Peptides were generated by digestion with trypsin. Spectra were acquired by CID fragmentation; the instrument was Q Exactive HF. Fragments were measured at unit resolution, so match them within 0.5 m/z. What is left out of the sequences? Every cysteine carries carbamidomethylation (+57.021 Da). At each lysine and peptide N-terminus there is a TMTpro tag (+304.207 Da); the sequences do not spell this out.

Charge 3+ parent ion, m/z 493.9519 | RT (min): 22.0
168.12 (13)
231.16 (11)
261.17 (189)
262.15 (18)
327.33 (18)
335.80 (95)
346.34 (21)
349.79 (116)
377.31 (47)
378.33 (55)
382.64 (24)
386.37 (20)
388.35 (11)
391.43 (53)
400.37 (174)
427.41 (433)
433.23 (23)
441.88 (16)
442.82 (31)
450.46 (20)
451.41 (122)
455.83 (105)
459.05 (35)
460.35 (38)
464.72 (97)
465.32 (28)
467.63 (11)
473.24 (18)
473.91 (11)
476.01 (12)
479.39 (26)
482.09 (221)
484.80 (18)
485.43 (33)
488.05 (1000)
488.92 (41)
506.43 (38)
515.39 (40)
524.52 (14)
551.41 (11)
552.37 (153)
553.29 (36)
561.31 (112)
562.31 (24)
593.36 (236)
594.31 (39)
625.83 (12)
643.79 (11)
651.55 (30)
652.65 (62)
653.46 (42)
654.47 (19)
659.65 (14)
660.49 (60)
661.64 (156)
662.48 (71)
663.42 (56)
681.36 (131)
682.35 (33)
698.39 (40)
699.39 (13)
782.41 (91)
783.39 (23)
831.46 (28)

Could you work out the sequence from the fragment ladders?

For precursor m/z 493.9519 and charge 3+: neutral mass 1478.834 Da.

y ions: C-terminus first, starting mass water plus a proton (19.018):
y2 552.37: +533.35 = a mass that would fit K(+304.21) + T
y3 681.36: +128.99 = E
y4 782.41: +101.05 = T
From the last y ion to the whole peptide (MH+): 697.43 = a gap, not read here

Starting from a proton (1.007), the b series reads from the N-terminus:
b1 433.23: +432.22 = Q with the terminal +304.21
b2 561.31: +128.08 = Q
b3 698.39: +137.08 = H

From these steps alone: QQHTE<gap 533.35>.

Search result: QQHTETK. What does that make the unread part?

533.35: TK(+304.21), 533.350 by calculation
Calculated mass 1478.834 Da; observed 1478.834 Da.

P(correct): 0.99
Fragment assignments:
m/z 552.37: y_2
m/z 681.36: y_3
m/z 782.41: y_4
m/z 460.35: y_5++
m/z 433.23: b_1
m/z 561.31: b_2
m/z 698.39: b_3
m/z 349.79: b_3++
m/z 400.37: b_4++
m/z 464.72: b_5++
m/z 455.83: b_5-H2O++
m/z 451.41: y_1 or y_5-H2O++
m/z 488.05: parent-H2O+++
m/z 553.29: y_2 13C
m/z 562.31: b_2 13C
m/z 682.35: y_3 13C
m/z 699.39: b_3 13C
m/z 783.39: y_4 13C